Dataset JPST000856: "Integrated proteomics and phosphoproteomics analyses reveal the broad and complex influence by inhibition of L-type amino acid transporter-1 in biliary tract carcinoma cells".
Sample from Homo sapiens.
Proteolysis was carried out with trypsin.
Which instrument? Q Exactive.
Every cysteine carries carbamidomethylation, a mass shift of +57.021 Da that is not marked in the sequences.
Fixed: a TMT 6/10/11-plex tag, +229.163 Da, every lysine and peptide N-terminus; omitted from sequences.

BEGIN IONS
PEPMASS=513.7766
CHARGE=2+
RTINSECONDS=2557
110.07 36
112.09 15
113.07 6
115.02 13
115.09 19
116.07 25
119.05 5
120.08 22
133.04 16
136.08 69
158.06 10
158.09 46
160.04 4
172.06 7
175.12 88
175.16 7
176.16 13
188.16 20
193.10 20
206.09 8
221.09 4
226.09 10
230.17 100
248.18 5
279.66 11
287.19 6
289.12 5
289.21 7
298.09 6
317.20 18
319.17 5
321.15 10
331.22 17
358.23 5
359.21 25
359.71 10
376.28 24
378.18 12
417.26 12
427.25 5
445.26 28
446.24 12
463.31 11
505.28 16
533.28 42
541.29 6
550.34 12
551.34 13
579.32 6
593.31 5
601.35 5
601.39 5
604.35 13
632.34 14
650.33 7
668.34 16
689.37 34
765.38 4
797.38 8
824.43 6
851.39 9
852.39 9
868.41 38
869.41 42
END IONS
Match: ESSVGYR (99%)
Calculated monoisotopic mass: 1025.5345 Da | Precursor mass error: +4.1 ppm | Share of listed intensity explained: 48% | Backbone bonds with an ion: 6 of 6 | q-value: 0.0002 | Protein: Ras and Rab interactor 1 (RIN1, Q13671) | Position in protein: 290-296 | Observed mass: 1025.539 Da
Ion assignments: R-NH3 immonium (112.09); Y immonium (136.08); y1-NH3 (158.09); y1 (175.12); cleaved tag (230.17); y2-NH3 (321.15); a1 (331.22); b1 (359.21); y3-NH3 (378.18); b2 (446.24); a3 (505.28); b3 (533.28); a4 (604.35); b4 (632.34); y6 (668.34); b5 (689.37)